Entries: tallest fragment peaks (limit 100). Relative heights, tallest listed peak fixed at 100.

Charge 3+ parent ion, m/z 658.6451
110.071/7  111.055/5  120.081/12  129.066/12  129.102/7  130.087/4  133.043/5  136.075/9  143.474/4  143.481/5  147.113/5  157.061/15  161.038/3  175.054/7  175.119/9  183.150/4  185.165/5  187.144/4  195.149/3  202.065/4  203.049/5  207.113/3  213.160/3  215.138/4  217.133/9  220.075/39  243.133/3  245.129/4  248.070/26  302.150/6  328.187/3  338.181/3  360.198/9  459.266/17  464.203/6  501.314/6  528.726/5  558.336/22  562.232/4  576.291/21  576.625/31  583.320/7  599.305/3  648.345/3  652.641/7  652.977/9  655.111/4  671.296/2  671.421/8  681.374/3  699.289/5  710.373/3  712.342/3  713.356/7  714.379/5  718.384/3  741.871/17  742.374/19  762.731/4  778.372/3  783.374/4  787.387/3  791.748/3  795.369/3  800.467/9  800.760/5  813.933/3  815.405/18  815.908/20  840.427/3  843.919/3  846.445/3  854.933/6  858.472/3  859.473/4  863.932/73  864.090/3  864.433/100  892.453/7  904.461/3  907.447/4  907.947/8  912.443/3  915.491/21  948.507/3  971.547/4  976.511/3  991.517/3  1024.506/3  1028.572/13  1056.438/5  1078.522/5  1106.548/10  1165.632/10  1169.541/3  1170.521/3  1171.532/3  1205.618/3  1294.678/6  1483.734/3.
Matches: unknown
Measured neutral mass: 1972.913 Da

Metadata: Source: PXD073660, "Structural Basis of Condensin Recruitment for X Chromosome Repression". Organism: Caenorhabditis elegans. Recorded for this sample: treatment: BS3 cross-linking; dose: 0.5 mM BS3; extract: in-gel trypsin digest of cross-linked bands. The peptides come from proteins digested with trypsin. The mass spectrometer used for acquisition was Orbitrap Ascend.